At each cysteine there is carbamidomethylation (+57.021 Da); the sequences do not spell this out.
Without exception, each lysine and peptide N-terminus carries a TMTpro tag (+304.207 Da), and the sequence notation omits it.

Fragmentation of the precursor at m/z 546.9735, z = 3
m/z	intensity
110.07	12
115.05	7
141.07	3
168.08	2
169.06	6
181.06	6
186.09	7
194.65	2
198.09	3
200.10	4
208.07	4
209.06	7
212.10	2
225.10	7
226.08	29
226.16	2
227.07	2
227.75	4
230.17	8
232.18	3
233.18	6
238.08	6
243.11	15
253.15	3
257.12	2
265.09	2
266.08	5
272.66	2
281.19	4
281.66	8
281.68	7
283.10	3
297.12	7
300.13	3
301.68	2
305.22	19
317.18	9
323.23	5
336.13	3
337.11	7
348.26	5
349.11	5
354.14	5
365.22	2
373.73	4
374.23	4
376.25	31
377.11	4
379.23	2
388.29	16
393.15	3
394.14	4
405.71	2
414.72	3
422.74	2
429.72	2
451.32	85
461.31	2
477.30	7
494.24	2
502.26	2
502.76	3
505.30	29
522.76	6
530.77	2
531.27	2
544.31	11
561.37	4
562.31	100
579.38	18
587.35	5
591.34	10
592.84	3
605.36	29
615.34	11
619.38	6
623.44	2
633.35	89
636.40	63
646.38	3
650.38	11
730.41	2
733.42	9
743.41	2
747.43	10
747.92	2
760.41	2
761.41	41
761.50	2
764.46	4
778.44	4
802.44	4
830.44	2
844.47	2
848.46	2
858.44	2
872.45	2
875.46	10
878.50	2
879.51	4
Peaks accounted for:
- 186.09: int. QG
- 200.10: int. AQ
- 226.16: y1++
- 243.11: int. QN
- 257.12: int. GAQ
- 281.68: y2-NH3++
- 300.13: int. NQG
- 305.22: cleaved tag
- 348.26: a1+
- 376.25: b1+
- 451.32: y1+
- 477.30: a2+
- 505.30: b2+
- 544.31: b3-H2O+
- 561.37: y2-H2O+
- 562.31: b3+
- 579.38: y2+
- 605.36: a4+
- 615.34: b4-H2O+
- 619.38: y3-NH3+
- 633.35: b4+
- 636.40: y3+
- 733.42: a5+
- 743.41: b5-H2O+
- 747.43: y4-NH3+
- 761.41: b5+
- 764.46: y4+
- 858.44: b6-NH3+
- 875.46: b6+
- 878.50: y5+
Match: AEGAQNQGQK [very high]
Modified residues: only the fixed ones; Formula: C56[13C]14H117N17[15N]4O23; Mass error: +0.3 ppm; Matched intensity: 66%; Bond coverage: 9 of 9; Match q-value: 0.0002; From protein: Ribosome-binding protein 1 (RRBP1, Q9P2E9); Taxon: Homo sapiens; Neutral mass: 1637.899 Da; Residues the ladder does not order: none

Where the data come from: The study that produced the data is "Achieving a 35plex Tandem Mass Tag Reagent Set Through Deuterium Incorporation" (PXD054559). The sample under study is from Homo sapiens. Digestion of the proteins employed trypsin. Fragmentation method: HCD.